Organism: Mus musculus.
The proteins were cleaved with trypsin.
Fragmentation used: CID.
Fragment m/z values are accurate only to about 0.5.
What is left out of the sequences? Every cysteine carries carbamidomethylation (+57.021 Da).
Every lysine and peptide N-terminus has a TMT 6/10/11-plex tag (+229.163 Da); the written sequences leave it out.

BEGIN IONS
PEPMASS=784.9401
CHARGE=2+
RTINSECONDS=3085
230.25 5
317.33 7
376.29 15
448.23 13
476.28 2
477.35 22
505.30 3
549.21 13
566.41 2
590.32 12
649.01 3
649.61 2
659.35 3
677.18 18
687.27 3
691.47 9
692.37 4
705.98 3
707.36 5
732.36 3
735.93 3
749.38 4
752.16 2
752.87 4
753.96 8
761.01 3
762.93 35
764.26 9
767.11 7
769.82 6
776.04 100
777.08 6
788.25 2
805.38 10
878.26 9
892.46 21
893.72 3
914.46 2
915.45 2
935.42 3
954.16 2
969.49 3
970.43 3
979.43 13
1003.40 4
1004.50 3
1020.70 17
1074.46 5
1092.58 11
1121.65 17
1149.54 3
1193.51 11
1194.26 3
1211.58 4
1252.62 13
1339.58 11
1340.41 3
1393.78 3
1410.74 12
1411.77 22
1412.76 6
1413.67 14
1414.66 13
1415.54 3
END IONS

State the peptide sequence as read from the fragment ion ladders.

The neutral mass is 1567.866 Da for the 2+ precursor at m/z 784.9401.

y ladder from the C-terminus, baseline water + proton = 19.018:
y1 376.29: +357.27 = K(+229.16)
y2 477.35: +101.06 = T
y3 590.32: +112.97 = L/I
y4 691.47: +101.15 = T
y5 805.38: +113.91 = N
y6 892.46: +87.08 = S
y7 1020.70: +128.24 = Q
y8 1121.65: +100.95 = T
y9 1252.62: +130.97 = M
From the final y ion to the whole peptide (MH+): 316.25 = S with the terminal +229.16

We read the b series from the N-terminus, starting from a proton (1.007):
b1 317.33: +316.32 = S with the terminal +229.16
b2 448.23: +130.90 = M
b3 549.21: +100.98 = T
b4 677.18: +127.97 = Q
b5 764.26: +87.08 = S
b6 878.26: +114.00 = N
b7 979.43: +101.17 = T
b8 1092.58: +113.15 = L/I
b9 1193.51: +100.93 = T
From: last b ion; to: whole peptide (MH+ - H2O); difference: 357.35 = K(+229.16)

The peptide SMTQSNTLTK is the match, with a theoretical mass of 1567.865 Da. These steps cannot tell L from I.

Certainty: 0.99
Fragment ions: b1 (317.33) | y1 (376.29) | b2 (448.23) | y2 (477.35) | b3 (549.21) | y3 (590.32) | b4-H2O (659.35) | b4 (677.18) | y4 (691.47) | y4 isotope (692.37) | b5 (764.26) | prec-H2O²⁺ (776.04) | y5 (805.38) | b6 (878.26) | y6 (892.46) | b7 (979.43) | y7 (1020.70) | b8-H2O (1074.46) | b8 (1092.58) | y8 (1121.65) | b9 (1193.51) | y9 (1252.62)